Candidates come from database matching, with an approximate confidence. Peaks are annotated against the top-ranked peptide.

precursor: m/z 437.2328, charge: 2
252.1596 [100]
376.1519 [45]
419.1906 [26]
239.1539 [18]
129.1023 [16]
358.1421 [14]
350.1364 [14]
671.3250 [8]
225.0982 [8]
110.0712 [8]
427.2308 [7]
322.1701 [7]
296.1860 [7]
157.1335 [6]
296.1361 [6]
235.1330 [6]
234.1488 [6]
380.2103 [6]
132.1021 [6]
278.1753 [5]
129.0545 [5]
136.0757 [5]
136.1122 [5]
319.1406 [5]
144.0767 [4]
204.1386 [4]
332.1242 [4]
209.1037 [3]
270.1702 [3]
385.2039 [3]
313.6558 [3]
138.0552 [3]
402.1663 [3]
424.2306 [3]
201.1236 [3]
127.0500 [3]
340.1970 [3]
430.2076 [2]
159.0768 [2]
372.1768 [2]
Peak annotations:
m/z 110.07: Imm-H
m/z 132.10: y1
m/z 144.08: a2
m/z 319.14: b3
m/z 340.20: y3
m/z 380.21: y7++
m/z 427.23: y4
m/z 430.21: b4-NH3
m/z 671.33: b6
Ranking:
1) NGFKSHAL | 0.90
PTMs: none
Monoisotopic mass: 872.4505 Da
Explained intensity: 12%
Precursor neutral mass: 872.451 Da
Order taken from the database: G2-F3

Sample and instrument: The analysed material came from Homo sapiens. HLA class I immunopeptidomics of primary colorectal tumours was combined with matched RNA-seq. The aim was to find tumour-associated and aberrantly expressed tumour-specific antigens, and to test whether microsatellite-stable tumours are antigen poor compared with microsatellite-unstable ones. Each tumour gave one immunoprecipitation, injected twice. Prep note: protease digestion skipped. For these measurements the instrument was Orbitrap Ascend.